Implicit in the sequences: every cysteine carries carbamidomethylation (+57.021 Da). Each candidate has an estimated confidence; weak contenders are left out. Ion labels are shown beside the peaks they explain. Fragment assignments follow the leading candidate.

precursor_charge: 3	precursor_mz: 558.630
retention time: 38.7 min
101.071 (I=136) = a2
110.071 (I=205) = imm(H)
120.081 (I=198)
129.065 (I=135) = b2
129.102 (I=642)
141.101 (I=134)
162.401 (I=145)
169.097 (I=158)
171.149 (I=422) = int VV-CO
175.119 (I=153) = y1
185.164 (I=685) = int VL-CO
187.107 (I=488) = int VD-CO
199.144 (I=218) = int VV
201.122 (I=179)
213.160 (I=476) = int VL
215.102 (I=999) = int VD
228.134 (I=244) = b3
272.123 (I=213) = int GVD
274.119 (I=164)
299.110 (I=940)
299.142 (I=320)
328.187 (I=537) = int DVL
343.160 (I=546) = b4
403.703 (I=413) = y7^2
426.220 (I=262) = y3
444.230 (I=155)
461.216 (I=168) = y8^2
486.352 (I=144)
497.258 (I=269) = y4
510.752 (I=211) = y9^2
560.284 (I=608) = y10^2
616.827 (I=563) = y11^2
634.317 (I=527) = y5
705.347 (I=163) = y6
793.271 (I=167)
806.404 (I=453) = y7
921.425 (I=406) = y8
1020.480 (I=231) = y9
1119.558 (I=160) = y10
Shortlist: {"AGVDVLVVDTAHAHNR": 0.99}
Mods: none | Chemical formula: C71H116N24O23 | Calculated mass: 1672.8645 Da | Intensity explained: 75% | Bonds covered: 13 of 15 | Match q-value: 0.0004 | Observed mass: 1672.868 Da | Peptide ends: one end was not made by the enzyme | Stretches of unproven order: A1-G2, H14-N15

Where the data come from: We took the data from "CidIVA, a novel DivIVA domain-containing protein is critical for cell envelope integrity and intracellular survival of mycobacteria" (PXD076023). The sample: organism: Mycobacterium smegmatis; material: cell lysate immunoprecipitate; treatment: anti-FLAG pull-down; time: 12 h growth. For digestion, trypsin was used. Fragmentation: HCD; instrument: orbitrap.